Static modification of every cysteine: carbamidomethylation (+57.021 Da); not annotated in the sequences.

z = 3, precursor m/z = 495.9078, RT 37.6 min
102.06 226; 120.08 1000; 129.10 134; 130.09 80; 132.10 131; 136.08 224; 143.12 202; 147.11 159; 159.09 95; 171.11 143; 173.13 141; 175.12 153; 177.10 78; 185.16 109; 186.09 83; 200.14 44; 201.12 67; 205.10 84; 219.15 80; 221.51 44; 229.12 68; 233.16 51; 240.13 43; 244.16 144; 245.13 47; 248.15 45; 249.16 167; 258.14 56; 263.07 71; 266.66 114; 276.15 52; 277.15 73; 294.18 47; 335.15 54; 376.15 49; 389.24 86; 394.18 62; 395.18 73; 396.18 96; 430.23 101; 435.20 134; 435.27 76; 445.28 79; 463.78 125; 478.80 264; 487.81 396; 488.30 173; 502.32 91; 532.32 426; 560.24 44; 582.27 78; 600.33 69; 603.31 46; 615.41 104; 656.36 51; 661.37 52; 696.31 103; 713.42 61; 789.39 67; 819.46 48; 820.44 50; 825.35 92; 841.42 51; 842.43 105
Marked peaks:
imm E 102.06
imm F 120.08
imm Y 136.08
y1+ 175.12
y4++ 266.66
b3+ 435.20
y3+ 435.27
y4+ 532.32
b4+ 582.27
y5+ 661.37
b5+ 696.31
b6+ 825.35
Call: RDYFNEEPFLR, probability 99%
Chemical formula: C68H96N18O20 | Monoisotopic mass: 1484.7048 Da | Matched intensity: 35% | Backbone bonds with an ion: 7 of 10 | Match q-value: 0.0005 | Observed mass: 1484.702 Da | Stretches of unproven order: R1-Y3, F9-L10

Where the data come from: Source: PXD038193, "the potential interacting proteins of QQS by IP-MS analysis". Organism of origin: Arabidopsis thaliana. Experimental condition: material: anthers; time: flower stage 12-15; genotype: QQS overexpression (35S:QQS-GFP); extract: anti-GFP immunoprecipitation. Peptides were generated by digestion with trypsin. The instrument in this experiment was LTQ; ions were fragmented by HCD.